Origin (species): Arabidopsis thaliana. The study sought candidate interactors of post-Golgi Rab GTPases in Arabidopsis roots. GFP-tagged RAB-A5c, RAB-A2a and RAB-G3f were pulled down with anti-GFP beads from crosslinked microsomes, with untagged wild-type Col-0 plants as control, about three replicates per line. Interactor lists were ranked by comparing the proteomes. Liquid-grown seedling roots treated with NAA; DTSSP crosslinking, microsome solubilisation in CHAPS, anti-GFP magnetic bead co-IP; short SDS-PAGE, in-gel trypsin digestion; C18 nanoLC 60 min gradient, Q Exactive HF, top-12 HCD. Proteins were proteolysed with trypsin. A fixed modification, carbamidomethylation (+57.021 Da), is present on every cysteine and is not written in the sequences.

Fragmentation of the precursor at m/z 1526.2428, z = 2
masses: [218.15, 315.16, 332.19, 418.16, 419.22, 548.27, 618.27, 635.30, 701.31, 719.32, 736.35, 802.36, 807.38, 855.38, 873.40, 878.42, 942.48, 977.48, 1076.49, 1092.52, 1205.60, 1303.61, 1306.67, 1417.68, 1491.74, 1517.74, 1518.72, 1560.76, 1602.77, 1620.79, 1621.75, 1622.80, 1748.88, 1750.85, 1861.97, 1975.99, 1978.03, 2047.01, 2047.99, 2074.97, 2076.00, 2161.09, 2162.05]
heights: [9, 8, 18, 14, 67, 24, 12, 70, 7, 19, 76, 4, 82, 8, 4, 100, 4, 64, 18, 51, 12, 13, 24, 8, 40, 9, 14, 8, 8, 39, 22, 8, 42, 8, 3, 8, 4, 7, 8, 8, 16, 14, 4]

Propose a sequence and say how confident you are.
#1 SISSDQTTANANIKEGQTIDVAATSESNAK: 0.99

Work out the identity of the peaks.
218.15 y2 | 315.16 y3-NH3 | 332.19 y3 | 418.16 SSDQ internal | 419.22 y4 | 548.27 y5 | 618.27 b6 | 635.30 y6 | 701.31 b7-H2O | 719.32 b7 | 736.35 y7 | 802.36 b8-H2O | 807.38 y8 | 873.40 b17++ | 878.42 y9 | 977.48 y10 | 1076.49 b11 | 1092.52 y11 | 1205.60 y12 | 1303.61 b13 | 1306.67 y13 | 1417.68 b28++ | 1491.74 y15 | 1517.74 precursor-NH3++ | 1560.76 b15 | 1602.77 y16-H2O | 1620.79 y16 | 1748.88 y17 | 1861.97 y18 | 1975.99 y19 | 2047.01 y20 | 2074.97 b20 | 2161.09 y21

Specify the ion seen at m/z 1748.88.
Assignment for m/z 1748.88: y17, i.e. the last 17 residues (KEGQTIDVAATSESNAK), charge 1+.